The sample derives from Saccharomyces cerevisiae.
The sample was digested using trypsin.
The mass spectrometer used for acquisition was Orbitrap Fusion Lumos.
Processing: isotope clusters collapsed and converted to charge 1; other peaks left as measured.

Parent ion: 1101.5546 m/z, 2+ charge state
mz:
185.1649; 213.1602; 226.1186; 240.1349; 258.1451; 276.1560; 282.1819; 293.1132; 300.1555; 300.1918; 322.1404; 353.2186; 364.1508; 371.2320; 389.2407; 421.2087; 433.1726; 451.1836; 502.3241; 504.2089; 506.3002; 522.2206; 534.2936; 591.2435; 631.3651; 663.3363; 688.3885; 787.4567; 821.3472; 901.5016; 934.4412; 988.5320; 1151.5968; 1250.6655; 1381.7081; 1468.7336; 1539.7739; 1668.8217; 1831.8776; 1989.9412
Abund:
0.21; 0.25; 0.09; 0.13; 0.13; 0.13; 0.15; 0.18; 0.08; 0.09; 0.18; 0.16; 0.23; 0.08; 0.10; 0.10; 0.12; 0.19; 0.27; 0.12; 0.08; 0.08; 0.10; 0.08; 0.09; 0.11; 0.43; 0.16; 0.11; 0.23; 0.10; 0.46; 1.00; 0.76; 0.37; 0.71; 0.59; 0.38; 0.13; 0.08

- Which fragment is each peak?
  276.1560: y(2)+
389.2407: y(3)+
502.3241: y(4)+
631.3651: y(5)+
688.3885: y(6)+
787.4567: y(7)+
901.5016: y(8)+
988.5320: y(9)+
1151.5968: y(10)+
1250.6655: y(11)+
1381.7081: y(12)+
1468.7336: y(13)+
1539.7739: y(14)+
1668.8217: y(15)+
1831.8776: y(16)+
1989.9412: y(18)+
213.1602: b(2)+
300.1918: b(3)+
371.2320: b(4)+
534.2936: b(5)+
663.3363: b(6)+
258.1451: y(2)-H2O+
282.1819: b(3)-H2O+
353.2186: b(4)-H2O+
934.4412: b(9)-H2O+
185.1649: a(2)+
506.3002: a(5)+
293.1132: internal YE
300.1555: internal GEL
322.1404: internal SAY
364.1508: internal AYE
421.2087: internal VSAY
451.1836: internal SAYE

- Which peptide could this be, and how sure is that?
  IVSAYEASMVYSNVGELIEK [0.99]

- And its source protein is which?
  Exosome complex component RRP4 (RRP4, P38792), residues 319 to 338.